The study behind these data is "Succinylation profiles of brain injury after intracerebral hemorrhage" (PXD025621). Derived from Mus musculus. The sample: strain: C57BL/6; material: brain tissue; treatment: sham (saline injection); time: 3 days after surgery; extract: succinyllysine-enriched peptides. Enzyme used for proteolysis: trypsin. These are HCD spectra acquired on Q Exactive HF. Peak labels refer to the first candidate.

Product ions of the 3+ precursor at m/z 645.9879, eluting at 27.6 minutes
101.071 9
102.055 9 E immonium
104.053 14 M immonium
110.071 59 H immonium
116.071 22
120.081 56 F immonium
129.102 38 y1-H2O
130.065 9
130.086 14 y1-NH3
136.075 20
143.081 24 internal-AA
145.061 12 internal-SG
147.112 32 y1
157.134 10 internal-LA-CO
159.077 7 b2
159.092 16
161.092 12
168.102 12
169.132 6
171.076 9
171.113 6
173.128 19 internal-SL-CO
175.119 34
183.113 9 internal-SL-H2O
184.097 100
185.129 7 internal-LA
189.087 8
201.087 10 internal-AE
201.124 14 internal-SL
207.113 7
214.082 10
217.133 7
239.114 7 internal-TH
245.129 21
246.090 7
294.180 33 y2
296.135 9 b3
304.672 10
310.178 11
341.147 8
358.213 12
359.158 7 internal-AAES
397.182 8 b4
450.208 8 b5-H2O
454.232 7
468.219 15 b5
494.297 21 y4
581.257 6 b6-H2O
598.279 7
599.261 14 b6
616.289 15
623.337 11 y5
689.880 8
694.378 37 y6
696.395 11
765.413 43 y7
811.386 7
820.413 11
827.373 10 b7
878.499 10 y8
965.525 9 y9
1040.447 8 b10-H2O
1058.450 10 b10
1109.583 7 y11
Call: GTHTAMK[Succinyl]SGSLAAESIFK [99%]
Chemical formula: C83H134N22O29S
Error: +0.6 ppm
Matched intensity: 59%
Backbone bonds with an ion: 14 of 17
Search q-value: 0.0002
Protein: Electron transfer flavoprotein-ubiquinone oxidoreductase, mitochondrial (Etfdh, Q921G7)
Position in protein: 398-415
Order taken from the database: G1-T2, S8-G9, S15-I16